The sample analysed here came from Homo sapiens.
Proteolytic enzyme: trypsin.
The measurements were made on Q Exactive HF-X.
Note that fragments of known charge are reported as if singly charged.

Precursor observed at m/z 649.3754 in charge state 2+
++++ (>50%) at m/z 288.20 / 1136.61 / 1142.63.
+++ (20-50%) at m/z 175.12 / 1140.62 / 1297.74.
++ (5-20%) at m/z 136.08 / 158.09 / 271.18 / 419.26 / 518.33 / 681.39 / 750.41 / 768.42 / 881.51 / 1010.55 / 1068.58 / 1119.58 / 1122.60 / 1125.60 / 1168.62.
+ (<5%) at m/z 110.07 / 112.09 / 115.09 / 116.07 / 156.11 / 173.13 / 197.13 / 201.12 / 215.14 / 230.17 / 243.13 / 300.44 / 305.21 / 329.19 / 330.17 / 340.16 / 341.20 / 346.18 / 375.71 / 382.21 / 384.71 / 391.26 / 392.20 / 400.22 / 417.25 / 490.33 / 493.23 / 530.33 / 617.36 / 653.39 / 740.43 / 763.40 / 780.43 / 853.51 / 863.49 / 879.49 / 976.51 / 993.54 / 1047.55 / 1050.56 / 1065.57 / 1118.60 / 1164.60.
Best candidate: (+304.21)-NVYSLEIR - 0.99
Mods: a TMTpro tag on the N-terminus; Formula: C52[13C]7H97N13[15N]2O17; Calculated monoisotopic mass: 1296.7362 Da; Explained intensity: 46%; Bonds covered: 7 of 7; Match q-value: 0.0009; From protein: Titin (TTN, Q8WZ42); Species: Homo sapiens; Observed mass: 1296.736 Da; Residues whose order the peaks leave open: none
Assignments:
y1: 175.12
y2: 288.20
y3: 417.25
y4: 530.33
y5: 617.36
y6: 780.43
y7: 879.49
b1: 419.26
b2: 518.33
b3: 681.39
b4: 768.42
b5: 881.51
b6: 1010.55
y1-NH3: 158.09
y2-NH3: 271.18
y3-NH3: 400.22
y6-NH3: 763.40
b4-H2O: 750.41
b5-H2O: 863.49
a1: 391.26
a2: 490.33
a3: 653.39
a4: 740.43
a5: 853.51
prec: 1297.74
internal SLE: 330.17
internal YSLE: 493.23
imm. R-NH3: 112.09
imm. Y: 136.08
tag ion: 305.21